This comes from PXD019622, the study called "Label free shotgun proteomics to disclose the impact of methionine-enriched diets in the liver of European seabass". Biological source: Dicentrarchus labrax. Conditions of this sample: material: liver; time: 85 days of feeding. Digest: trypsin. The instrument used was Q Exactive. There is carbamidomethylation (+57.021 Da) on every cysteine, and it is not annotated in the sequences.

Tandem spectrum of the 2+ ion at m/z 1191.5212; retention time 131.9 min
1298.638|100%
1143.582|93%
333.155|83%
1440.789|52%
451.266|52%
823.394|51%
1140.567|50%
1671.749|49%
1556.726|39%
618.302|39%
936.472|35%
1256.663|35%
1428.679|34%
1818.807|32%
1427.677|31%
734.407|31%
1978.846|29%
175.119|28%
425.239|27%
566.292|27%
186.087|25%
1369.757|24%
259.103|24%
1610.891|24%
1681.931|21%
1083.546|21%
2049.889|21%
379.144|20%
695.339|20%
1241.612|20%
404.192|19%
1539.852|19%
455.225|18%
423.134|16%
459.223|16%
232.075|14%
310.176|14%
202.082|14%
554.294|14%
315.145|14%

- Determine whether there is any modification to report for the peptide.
  Modifications to report: none.

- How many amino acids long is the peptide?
  20 residues.

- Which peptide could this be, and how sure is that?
  NAFACFDEEGTGFIQEDYLR
Reliability: almost certain, 99%

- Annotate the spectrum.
  y11 1298.64
b3 333.16
y3 451.27
y6 823.39
y9 1140.57
y14 1671.75
y13 1556.73
y7 936.47
y12 iso1 1428.68
y15 1818.81
y12 1427.68
y16 1978.85
y1 175.12
y4 566.29
b2 186.09
y8 1083.55
y17 2049.89
internal FAC 379.14
y5 695.34
y10 1241.61
b4 404.19
internal CFD 423.13
internal AC 232.08
b3-H2O 315.15

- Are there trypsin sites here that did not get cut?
  Zero missed sites.

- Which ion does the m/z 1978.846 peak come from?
  The peak at m/z 1978.846 is assigned to y16, which represents the last 16 residues (CFDEEGTGFIQEDYLR), charge 1+.

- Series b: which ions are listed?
  b2, b3 and b4.

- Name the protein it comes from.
  Myosin, light chain 12, genome duplicate 1 (myl12.1, A0A8C4I0A4), residues 110 to 129; it is shared, with other genes numbering 1.